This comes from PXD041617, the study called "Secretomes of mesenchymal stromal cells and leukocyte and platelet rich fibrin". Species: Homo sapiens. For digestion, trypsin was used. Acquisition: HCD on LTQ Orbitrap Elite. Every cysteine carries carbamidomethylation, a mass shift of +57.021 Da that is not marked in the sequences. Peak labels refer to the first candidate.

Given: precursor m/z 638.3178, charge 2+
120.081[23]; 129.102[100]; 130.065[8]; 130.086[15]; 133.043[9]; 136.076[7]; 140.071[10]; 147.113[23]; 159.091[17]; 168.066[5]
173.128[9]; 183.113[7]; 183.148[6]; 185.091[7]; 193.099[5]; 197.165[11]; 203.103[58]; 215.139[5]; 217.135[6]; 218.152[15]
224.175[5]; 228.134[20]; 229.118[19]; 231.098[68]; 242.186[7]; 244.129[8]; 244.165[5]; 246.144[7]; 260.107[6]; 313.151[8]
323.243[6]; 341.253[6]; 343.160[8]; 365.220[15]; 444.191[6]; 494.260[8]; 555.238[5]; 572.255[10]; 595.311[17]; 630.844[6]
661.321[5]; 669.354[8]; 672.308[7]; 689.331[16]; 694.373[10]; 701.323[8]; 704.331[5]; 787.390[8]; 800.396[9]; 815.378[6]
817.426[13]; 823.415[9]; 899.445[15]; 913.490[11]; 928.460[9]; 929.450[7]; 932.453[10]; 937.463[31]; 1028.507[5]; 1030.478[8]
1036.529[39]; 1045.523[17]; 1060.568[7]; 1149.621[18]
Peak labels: 246.144: y2, 689.331: y6, 817.426: y7, 932.453: y8, 1045.523: y9, 231.098: b2, 899.445: b8, 1030.478: b9, 228.134: y2-H2O, 229.118: y2-NH3, 672.308: y6-NH3, 800.396: y7-NH3, 1028.507: y9-NH3, 203.103: a2, 313.151: int PSQ, 444.191: int PSQM
Top candidate: TEIDKPSQMQV [very strong]
Mods: none
Calculated monoisotopic mass: 1274.6177 Da
Error: +2.7 ppm
Organism: Homo sapiens
Measured neutral mass: 1274.621 Da
Peptide ends: one end was not made by the enzyme
Residues the ladder does not order: T1-E2, P6-Q8, Q10-V11